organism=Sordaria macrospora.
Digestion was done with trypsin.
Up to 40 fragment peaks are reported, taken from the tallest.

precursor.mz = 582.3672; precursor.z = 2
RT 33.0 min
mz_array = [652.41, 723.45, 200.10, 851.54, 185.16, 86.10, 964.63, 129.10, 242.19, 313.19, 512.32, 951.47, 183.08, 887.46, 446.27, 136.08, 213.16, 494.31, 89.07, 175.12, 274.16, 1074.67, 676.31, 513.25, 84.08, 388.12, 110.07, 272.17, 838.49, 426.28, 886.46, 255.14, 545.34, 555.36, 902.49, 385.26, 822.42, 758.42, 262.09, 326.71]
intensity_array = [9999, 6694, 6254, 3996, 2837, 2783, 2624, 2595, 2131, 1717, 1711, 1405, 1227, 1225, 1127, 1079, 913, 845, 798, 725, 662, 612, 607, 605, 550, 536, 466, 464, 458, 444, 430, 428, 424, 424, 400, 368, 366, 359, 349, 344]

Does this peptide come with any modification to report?
No modifications to list.

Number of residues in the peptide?
It contains 11 residues.

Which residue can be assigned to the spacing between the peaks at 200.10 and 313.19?
That is a gap of 113.09, so it matches leucine or isoleucine (L/I) (residue mass 113.08).

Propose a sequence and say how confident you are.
{"AQLKAPGILPR": "firm"}

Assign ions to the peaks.
175.12 y(1); 272.17 y(2); 385.26 y(3); 555.36 y(5); 652.41 y(6); 326.71 y(6)^2+; 723.45 y(7); 851.54 y(8); 426.28 y(8)^2+; 964.63 y(9); 200.10 b(2); 313.19 b(3); 512.32 b(5); 255.14 y(2)-17; 183.08 b(2)-17; 494.31 b(5)-18; 242.19 internal LK; 84.08 imm. K-17; 86.10 imm. L/I

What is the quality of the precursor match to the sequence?
The calculated value is m/z 582.3666, and the resulting error is +1.0 ppm.

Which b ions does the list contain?
b2, b3 and b5.

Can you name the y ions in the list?
y1, y2, y3, y5, y6, y7, y8 and y9.

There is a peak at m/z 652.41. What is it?
Peak at m/z 652.41, assigned y(6): the last 6 residues (PGILPR), charge 1+.